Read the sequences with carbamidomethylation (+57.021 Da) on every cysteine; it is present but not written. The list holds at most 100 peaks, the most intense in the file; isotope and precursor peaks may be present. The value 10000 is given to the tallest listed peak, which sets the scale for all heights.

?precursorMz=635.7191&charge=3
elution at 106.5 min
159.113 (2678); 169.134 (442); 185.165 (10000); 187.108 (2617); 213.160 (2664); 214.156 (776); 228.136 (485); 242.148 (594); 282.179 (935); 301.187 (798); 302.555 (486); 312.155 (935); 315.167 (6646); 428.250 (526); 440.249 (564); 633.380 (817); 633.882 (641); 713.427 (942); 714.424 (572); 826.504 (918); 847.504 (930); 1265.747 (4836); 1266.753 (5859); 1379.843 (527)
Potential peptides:
#1 VISVQIPVDKIGELIGPK (0.90)
Formula: C88H153N21O25 | Intensity explained: 94% | Bonds covered: 5 of 17 | Observed mass: 1904.135 Da | Order not shown by the fragments: V1-I2, S3-I6, P7-K10, G12-I15, G16-K18
Matched peaks: 159.113 -> internal SV-CO | 185.165 -> a2 | 187.108 -> internal SV | 213.160 -> b2 | 214.156 -> internal QI-CO | 228.136 -> internal VQ | 242.148 -> internal QI | 282.179 -> b3-H2O | 301.187 -> y3 | 312.155 -> internal PVD | 315.167 -> internal SVQ | 428.250 -> internal ISVQ | 440.249 -> internal PVDK | 633.380 -> y12++ | 633.882 -> y12++ iso1 | 713.427 -> y7 | 826.504 -> y8 | 1265.747 -> y12 | 1266.753 -> y12 iso1

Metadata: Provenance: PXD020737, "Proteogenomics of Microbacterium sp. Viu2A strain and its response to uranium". The sample originates from Microbacterium sp. Recorded for this sample: strain: Viu2A. Digestion protease: trypsin. Instrument for these spectra: Q Exactive HF.